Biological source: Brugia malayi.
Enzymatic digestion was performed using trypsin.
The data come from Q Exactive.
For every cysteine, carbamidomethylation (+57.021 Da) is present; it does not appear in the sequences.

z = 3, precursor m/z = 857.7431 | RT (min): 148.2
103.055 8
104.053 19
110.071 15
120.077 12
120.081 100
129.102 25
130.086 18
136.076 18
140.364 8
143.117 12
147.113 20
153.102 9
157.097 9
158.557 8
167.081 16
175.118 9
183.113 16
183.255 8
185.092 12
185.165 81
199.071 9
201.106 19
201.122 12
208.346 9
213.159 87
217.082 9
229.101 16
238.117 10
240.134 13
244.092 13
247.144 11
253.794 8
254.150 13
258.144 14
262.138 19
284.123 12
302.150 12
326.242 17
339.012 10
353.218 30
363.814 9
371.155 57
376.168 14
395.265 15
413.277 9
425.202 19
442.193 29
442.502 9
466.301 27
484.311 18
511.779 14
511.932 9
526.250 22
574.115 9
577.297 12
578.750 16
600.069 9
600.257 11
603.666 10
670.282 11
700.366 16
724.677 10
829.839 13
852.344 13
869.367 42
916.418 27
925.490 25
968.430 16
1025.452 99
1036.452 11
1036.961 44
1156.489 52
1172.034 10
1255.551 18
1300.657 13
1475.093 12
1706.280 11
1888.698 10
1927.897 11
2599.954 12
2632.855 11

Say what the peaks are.
147.11,y1+ +K
262.14,y2+ +D
425.20,y3+ +Y
526.25,y4+ +T
869.37,y7+ +NND
968.43,y8+ +V
1025.45,y9+ +G
1156.49,y10+ +M
578.75,y10++
1255.55,y11+ +V
213.16,b2+ +VI
326.24,b3+ +I
413.28,b4+ +S
484.31,b5+ +A
925.49,b10+
129.10,y1-H2O+
130.09,y1-NH3+
852.34,y7-NH3+
395.27,b4-H2O+
466.30,b5-H2O+
185.17,a2+
157.10,int(GV)
167.08,int(PS-H2O)
183.11,int(IS-H2O)
185.09,int(PS)
199.07,int(DT-H2O)
201.12,int(IS)
217.08,int(DT)
247.14,int(FV)
284.12,int(DAP)
371.16,int(PSAD)
442.19,int(PSADA)
104.05,imm M
120.08,imm F
136.08,imm Y

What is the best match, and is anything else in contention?
VIISAPSADAPM[+15.9949]FVMGVNNDTYDK
Probability: 95%

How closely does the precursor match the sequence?
Compared with the calculated m/z (857.7417), the error amounts to +1.6 ppm.

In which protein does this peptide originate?
Glyceraldehyde-3-phosphate dehydrogenase (Bm5699, A0A0J9XXM8), residues 152 to 175 (not unique: other genes encoding it, 1).

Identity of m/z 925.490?
Peak at m/z 925.490, assigned b10+: the first 10 residues (VIISAPSADA), charge 1+.

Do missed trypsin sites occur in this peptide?
It has none.